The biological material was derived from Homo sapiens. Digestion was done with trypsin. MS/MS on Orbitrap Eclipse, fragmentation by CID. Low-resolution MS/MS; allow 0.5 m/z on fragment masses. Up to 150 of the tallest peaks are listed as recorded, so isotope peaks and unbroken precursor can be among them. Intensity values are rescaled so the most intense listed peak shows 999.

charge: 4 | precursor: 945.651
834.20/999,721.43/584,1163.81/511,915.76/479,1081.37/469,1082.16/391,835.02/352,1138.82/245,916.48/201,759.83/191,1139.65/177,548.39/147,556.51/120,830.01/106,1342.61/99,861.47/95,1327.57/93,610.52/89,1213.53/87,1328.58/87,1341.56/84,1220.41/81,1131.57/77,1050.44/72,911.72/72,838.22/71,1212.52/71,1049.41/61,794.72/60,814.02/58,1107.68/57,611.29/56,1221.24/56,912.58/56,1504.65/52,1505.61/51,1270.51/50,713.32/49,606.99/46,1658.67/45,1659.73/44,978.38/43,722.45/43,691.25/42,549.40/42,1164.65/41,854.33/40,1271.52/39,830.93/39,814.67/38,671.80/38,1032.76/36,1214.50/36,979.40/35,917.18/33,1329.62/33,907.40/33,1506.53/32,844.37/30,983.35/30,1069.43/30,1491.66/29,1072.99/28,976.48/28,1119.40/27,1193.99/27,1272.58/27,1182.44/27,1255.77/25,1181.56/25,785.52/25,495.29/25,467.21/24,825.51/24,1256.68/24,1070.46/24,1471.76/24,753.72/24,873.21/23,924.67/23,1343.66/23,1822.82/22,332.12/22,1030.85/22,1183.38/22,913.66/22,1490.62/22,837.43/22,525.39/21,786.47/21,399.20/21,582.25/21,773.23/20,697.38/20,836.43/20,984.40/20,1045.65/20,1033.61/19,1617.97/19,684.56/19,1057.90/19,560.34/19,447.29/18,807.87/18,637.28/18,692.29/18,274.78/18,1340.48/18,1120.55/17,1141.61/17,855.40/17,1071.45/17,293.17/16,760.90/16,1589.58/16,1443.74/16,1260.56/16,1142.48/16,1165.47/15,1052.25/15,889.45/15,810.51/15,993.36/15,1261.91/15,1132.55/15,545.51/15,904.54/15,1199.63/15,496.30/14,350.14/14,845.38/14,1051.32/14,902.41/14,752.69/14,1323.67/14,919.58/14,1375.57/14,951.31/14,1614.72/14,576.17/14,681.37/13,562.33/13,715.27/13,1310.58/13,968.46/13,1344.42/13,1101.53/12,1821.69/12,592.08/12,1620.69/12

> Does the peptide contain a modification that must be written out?
Yes, report acetylation on the N-terminus and a TMTpro tag on K30.

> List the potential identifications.
[Acetyl]-SYPADDYESEAAYDPYAYPSDYDMHTGDPK[TMTpro]
Posterior probability: 0.99
Next best: none close

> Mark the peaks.
* 548.39 = y2
* 549.40 = y2 isotope
* 691.25 = b6
* 692.29 = b6 isotope
* 721.43 = y16^3+
* 759.83 = y17^3+
* 834.20 = y12^2+
* 854.33 = b7
* 855.40 = b7 isotope
* 861.47 = y20^3+
* 915.76 = y13^2+
* 983.35 = b8
* 984.40 = b8 isotope
* 1032.76 = y15^2+
* 1081.37 = y16^2+
* 1138.82 = y17^2+
* 1220.41 = y18^2+
* 1255.77 = y19^2+
* 1270.51 = b11
* 1271.52 = b11 isotope
* 1341.56 = b12
* 1504.65 = b13
* 1505.61 = b13 isotope

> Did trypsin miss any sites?
No, none.

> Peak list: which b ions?
b6, b7, b8, b11, b12 and b13.